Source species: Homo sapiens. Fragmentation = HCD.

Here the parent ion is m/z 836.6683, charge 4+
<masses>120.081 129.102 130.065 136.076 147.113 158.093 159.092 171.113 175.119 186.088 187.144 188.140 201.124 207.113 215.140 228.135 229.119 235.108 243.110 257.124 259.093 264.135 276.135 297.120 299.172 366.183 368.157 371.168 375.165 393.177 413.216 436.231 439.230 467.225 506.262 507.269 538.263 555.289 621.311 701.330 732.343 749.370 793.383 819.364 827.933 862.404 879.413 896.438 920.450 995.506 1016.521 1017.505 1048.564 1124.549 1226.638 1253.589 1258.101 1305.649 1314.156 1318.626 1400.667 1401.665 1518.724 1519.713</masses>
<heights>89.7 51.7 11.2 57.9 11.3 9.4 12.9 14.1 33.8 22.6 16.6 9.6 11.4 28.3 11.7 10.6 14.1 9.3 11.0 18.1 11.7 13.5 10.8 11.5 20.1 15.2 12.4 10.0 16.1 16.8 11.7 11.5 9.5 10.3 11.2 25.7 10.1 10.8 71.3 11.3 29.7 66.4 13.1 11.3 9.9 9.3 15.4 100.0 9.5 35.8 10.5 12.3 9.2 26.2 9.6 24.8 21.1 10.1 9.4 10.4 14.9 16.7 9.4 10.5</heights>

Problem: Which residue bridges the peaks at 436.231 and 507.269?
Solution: Spacing 71.038 -> alanine (A), residue mass 71.037.

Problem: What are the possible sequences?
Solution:
1) LGQNAAYLGELKDKNEQAFEEVFQNANFR 99%

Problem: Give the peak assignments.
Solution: 120.08: immonium F, 136.08: immonium Y, 158.09: y_1-NH3, 171.11: b_2, 175.12: y_1, 186.09: internal-GQ, 201.12: internal-EV-CO, 207.11: internal-AY-CO, 229.12: internal-EV, 235.11: internal-AY, 243.11: internal-QN, 257.12: internal-NAA, 259.09: internal-EE, 276.14: internal-FQ, 299.17: b_3, 371.17: internal-GQNA, 413.22: b_4, 436.23: y_3, 467.23: b_5-NH3, 507.27: y_4, 538.26: b_6-NH3, 555.29: b_6, 621.31: y_5, 701.33: b_7-NH3, 732.34: y_6-NH3, 749.37: y_6, 879.41: y_7-NH3, 896.44: y_7, 995.51: y_8, 1017.51: b_10, 1124.55: y_9, 1253.59: y_10, 1400.67: y_11, 1401.67: y_11 isotope

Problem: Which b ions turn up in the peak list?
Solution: b2, b3, b4, b6 and b10.

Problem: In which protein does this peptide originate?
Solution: Replication protein A 70 kDa DNA-binding subunit (RPA1, P27694), residues 540 to 568.

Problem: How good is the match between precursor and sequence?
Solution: The m/z calculates to 836.6640, so the error is +5.1 ppm.